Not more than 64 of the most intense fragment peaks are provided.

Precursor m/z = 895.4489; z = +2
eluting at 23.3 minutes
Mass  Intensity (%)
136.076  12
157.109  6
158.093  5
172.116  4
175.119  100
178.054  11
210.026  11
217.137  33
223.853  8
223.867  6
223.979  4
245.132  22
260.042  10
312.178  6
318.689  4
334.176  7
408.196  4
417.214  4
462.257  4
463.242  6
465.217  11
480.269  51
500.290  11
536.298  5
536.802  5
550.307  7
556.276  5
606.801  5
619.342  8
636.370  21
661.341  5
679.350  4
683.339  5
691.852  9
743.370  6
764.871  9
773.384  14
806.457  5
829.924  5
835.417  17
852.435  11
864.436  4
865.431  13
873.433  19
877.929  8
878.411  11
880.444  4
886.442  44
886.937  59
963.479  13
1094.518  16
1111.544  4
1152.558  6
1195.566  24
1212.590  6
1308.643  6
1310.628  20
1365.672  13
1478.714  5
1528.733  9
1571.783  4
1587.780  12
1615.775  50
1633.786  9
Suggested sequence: MLYGLTMQSERPAHR (very strong, 99%)
Modified residues: none
Chemical formula: C76H124N24O22S2
Intensity explained: 77%
Backbone bonds with an ion: 10 of 14
Organism: Candidatus Nitrospira
Measured neutral mass: 1788.883 Da
Marked peaks: 175.12: y1, 886.94: parent-NH3++, 480.27: y4, 1615.78: b14, 886.44: parent-H2O++, 217.14: a2, 1195.57: y10-NH3, 245.13: b2, 636.37: y5, 1310.63: b11, 835.42: y7-NH3, 1094.52: y9-NH3, 773.38: y13++, 963.48: y8-NH3, 1365.67: y12-NH3, 136.08: Imm-Y, 1587.78: a14, 465.22: b4, 764.87: y13-NH3++, 1528.73: y13-NH3, 691.85: y12++, 619.34: y5-NH3, 334.18: int(LYG), 1308.64: y11-NH3, 312.18: y2, 157.11: y1-H2O, 463.24: y4-NH3, 1212.59: y10, 556.28: y9++, 829.92: y14++, 606.80: y10++, 1478.71: b13, 661.34: b6-H2O, 683.34: y12-NH3++, 158.09: y1-NH3, 679.35: b6, 462.26: y4-H2O, 1111.54: y9, 408.20: b3

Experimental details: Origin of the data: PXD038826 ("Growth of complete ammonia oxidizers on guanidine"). Organism of origin: Candidatus Nitrospira inopinata. Peptides were generated by digestion with trypsin. Tandem mass spectra were obtained on Q Exactive HF by means of HCD fragmentation.